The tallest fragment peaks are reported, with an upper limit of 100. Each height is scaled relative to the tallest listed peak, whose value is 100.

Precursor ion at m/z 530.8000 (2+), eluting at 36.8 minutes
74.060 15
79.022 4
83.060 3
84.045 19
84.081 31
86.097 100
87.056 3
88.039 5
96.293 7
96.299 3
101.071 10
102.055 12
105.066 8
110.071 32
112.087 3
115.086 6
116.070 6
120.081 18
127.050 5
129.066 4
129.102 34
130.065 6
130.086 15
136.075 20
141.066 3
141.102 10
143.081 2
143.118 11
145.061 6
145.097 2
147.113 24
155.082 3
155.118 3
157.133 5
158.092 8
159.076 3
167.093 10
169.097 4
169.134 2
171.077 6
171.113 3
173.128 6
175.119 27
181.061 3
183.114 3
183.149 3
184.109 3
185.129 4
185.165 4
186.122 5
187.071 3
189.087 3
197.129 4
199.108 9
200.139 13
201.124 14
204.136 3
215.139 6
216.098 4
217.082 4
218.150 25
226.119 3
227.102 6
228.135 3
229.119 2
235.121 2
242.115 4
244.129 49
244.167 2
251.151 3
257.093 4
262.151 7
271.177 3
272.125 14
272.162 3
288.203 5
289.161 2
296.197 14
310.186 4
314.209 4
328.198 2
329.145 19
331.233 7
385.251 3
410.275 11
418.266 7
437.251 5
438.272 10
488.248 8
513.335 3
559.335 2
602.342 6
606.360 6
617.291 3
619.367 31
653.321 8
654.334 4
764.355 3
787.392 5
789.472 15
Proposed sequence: [+57.0215]-DVGIPPHLR
Confidence: tentative, 40%
Precursor neutral mass: 1059.585 Da
Annotation: 175.119 (y(1)) | 288.203 (y(2)) | 619.367 (y(5)) | 310.186 (y(5)++) | 789.472 (y(7)) | 272.125 (b(2)) | 329.145 (b(3)) | 158.092 (y(1)-NH3) | 271.177 (y(2)-NH3) | 602.342 (y(5)-NH3) | 145.061 (a(1)) | 244.129 (a(2)) | 86.097 (L/I immonium) | 88.039 (D immonium) | 110.071 (H immonium) | 112.087 (R-NH3 immonium)

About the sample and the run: Biological source: Escherichia coli. The protease used was trypsin. Fragmentation: HCD; instrument: Q Exactive.